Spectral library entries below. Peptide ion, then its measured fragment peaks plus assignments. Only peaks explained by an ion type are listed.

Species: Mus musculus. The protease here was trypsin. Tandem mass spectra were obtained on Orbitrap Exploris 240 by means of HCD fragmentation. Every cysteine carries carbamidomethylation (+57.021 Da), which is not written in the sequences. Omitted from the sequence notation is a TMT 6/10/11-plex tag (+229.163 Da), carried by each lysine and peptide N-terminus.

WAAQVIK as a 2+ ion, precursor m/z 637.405
[230.170,100%][intact tag]  [271.139,4%][int. AAQ]  [376.275,57%][y1]  [388.254,20%][a1]  [416.249,34%][b1]  [459.292,7%][a2]
[487.286,37%][b2]  [489.359,37%][y2]  [530.325,4%][a3]  [558.323,23%][b3]  [588.427,25%][y3]  [658.386,9%][a4]
[686.381,47%][b4]  [699.459,7%][y4-NH3]  [716.486,18%][y4]  [757.453,6%][a5]  [785.450,38%][b5]  [787.522,29%][y5]
[858.560,35%][y6]  [898.534,16%][b6]
Probability correct: 99%